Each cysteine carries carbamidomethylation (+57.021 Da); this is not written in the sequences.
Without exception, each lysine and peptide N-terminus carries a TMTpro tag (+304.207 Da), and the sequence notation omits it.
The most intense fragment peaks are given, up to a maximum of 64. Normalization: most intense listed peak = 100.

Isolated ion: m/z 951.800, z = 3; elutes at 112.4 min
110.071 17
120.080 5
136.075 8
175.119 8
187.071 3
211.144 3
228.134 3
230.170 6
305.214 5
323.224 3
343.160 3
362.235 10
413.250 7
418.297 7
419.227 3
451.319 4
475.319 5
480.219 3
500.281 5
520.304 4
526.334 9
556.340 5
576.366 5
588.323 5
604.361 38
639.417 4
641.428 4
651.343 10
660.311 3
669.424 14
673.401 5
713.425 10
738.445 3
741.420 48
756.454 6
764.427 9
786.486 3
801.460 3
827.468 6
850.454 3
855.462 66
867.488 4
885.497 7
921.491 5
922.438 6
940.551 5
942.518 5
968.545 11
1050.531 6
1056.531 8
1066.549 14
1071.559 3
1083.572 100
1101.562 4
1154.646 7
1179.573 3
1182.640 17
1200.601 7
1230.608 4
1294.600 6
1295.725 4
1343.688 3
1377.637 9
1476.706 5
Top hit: GPPLSEGEELVM(+15.99)DEEAYVLYHR
Estimated probability: 99%
Monoisotopic mass: 2852.3863 Da
Explained intensity: 24%
Bond coverage: 15 of 21
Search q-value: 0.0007
Protein: Glutamate-rich WD repeat-containing protein 1 (Grwd1, Q810D6)
Assigned peaks: 110.071 is immonium H; 136.075 is immonium Y; 175.119 is y1; 305.214 is cleaved tag; 362.235 is b1; 556.340 is b3; 588.323 is y4; 641.428 is a4; 669.424 is b4; 738.445 is b5-18; 756.454 is b5; 850.454 is y6; 867.488 is b6-18; 885.497 is b6; 921.491 is y7; 942.518 is b7; 1050.531 is y8; 1071.559 is b8; 1179.573 is y9; 1200.601 is b9; 1294.600 is y10; 1377.637 is y11-64; 1476.706 is y12-64

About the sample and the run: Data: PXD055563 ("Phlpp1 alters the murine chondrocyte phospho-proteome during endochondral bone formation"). Organism: Mus musculus. Conditions of this sample: material: chondrocytes; extract: total protein (unenriched); fraction: 11. Protein digestion was performed with trypsin. Instrument of acquisition: Orbitrap Fusion Lumos.